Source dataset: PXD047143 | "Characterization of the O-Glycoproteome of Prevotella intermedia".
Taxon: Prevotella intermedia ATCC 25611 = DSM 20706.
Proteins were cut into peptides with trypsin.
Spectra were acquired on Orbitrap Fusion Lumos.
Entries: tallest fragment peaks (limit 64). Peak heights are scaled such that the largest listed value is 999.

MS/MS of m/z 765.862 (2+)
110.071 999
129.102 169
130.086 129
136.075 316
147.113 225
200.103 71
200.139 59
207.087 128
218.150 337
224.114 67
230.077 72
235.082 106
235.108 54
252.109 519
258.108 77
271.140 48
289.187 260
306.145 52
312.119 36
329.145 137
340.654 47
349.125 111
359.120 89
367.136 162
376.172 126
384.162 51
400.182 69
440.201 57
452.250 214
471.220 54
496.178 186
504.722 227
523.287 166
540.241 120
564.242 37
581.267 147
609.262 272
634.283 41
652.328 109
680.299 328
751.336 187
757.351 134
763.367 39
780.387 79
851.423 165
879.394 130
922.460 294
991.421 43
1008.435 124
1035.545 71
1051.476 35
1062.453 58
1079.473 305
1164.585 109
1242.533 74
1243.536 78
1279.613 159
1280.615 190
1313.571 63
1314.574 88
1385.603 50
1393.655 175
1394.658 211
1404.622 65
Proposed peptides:
1. HNDEIAAQEAYAAK - 99%
Modifications: none; Theoretical neutral mass: 1529.7110 Da; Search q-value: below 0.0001; Neutral mass: 1529.709 Da; Stretches of unproven order: none
Fragment matches: 110.071 -> Imm-H, 129.102 -> y1-H2O+, 130.086 -> y1-NH3+, 136.075 -> Imm-Y, 147.113 -> y1+, 200.103 -> internal AQ, 200.139 -> y2-H2O+, 218.150 -> y2+, 224.114 -> a2+, 230.077 -> internal ND, 235.082 -> b2-NH3+, 235.108 -> internal AY, 252.109 -> b2+, 258.108 -> internal QE, 271.140 -> internal AAQ, 289.187 -> y3+, 306.145 -> internal AYA, 329.145 -> internal AQE, 349.125 -> b3-H2O+, 359.120 -> internal NDE, 367.136 -> b3+, 376.172 -> b7++, 400.182 -> internal AAQE, 440.201 -> b8++, 452.250 -> y4+, 496.178 -> b4+, 504.722 -> b9++, 523.287 -> y5+, 540.241 -> b10++, 581.267 -> a5+, 609.262 -> b5+, 652.328 -> y6+, 680.299 -> b6+, 751.336 -> b7+, 757.351 -> precursor-NH3++, 763.367 -> y7-NH3+, 780.387 -> y7+, 851.423 -> y8+, 879.394 -> b8+, 922.460 -> y9+, 1008.435 -> b9+, 1035.545 -> y10+, 1051.476 -> a10+, 1062.453 -> b10-NH3+, 1079.473 -> b10+, 1164.585 -> y11+, 1242.533 -> b11+, 1243.536 -> b11+ isotope, 1279.613 -> y12+, 1280.615 -> y12+ isotope, 1313.571 -> b12+, 1314.574 -> b12+ isotope, 1393.655 -> y13+, 1394.658 -> y13+ isotope